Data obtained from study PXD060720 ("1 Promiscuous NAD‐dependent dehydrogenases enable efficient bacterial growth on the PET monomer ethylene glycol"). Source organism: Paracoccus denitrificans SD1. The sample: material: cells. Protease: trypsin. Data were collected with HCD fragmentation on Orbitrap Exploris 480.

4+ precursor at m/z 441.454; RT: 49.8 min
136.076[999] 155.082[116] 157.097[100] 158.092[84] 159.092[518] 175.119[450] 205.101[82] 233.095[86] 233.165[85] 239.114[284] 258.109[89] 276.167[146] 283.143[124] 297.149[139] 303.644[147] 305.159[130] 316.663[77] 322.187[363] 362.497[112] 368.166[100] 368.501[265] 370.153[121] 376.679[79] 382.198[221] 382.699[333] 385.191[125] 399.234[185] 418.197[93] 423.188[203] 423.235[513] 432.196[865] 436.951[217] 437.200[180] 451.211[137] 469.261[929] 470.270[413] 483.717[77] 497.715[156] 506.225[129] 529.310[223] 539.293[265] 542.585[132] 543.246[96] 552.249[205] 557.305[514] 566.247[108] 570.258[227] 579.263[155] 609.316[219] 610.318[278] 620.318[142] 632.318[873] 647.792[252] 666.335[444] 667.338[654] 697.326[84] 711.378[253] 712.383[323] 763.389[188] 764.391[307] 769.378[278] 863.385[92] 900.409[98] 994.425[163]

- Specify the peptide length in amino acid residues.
  Peptide length = 13 residues.

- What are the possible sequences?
  HTMVHEQMHYFFR - high, 99%

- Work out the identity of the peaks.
  y(1): 175.119
y(2): 322.187
y(3): 469.261
y(4): 632.318
y(4)(2+): 316.663
y(5): 769.378
y(5)(2+): 385.191
y(6): 900.409
y(8)(2+): 579.263
y(9)(2+): 647.792
y(10)(2+): 697.326
y(12)(3+): 542.585
b(2): 239.114
b(3): 370.153
b(5)(2+): 303.644
b(6)(2+): 368.166
b(7): 863.385
b(7)(2+): 432.196
b(8): 994.425
b(8)(2+): 497.715
b(9)(2+): 566.247
y(1)-NH3: 158.092
y(2)-NH3: 305.159
y(5)-NH3(2+): 376.679
y(7)-NH3(2+): 506.225
y(8)-H2O(2+): 570.258
b(4)-H2O: 451.211
b(7)-H2O(2+): 423.188
precursor-H2O(4+): 436.951
precursor-NH3(4+): 437.200
int(TM-CO): 205.101
int(TM): 233.095
int(EQ): 258.109
Imm-Y: 136.076

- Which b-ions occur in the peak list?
  b2, b3, b5, b6, b7, b8 and b9.